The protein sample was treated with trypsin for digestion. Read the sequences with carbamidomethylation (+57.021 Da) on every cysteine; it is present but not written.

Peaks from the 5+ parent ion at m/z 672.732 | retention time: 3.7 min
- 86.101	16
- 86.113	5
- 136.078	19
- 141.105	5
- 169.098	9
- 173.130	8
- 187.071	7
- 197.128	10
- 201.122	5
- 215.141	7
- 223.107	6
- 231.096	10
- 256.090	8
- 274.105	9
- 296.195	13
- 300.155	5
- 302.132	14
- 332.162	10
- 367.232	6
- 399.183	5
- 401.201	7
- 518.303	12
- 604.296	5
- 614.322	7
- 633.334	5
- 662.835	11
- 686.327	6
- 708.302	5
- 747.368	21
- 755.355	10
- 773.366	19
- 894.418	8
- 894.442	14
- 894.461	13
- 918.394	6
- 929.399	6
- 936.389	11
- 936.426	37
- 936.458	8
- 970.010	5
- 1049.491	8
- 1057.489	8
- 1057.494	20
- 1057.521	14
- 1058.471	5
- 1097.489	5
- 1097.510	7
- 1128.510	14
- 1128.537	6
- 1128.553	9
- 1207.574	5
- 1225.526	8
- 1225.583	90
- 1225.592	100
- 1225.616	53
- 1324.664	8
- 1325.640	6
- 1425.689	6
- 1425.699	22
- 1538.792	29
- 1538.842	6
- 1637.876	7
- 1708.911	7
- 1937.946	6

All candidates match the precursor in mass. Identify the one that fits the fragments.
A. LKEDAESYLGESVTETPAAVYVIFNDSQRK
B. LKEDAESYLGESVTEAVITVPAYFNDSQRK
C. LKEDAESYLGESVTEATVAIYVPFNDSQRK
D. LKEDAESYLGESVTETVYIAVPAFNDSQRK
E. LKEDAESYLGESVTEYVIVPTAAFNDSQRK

Answer: B
The b and y ions that match come to 9 for A, 17 for B, 10 for C, 9 for D and 9 for E.

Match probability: 0.99
Matched peaks: y10 (1225.59) | b8 (936.43) | y13 (1538.79) | y12 (1425.70) | y6 (747.37) | y8 (1057.49) | imm(Y) (136.08) | b7 (773.37) | y7 (894.44) | internal TEA (302.13) | y4 (518.30) | y11²⁺ (662.84) | internal TE (231.10) | internal VP (197.13) | b7-H2O (755.36) | internal PAY (332.16) | internal PA (169.10) | internal GES (274.11) | internal VT-CO (173.13) | internal GES-H2O (256.09) | y11 (1324.66) | internal DA (187.07) | y14 (1637.88) | internal VTEA (401.20) | y15 (1708.91) | b6 (686.33) | y9 (1128.54) | y10-H2O²⁺ (604.30) | y10-H2O (1207.57) | y17²⁺ (970.01) | y5 (633.33) | internal LGE (300.16) | internal VT (201.12)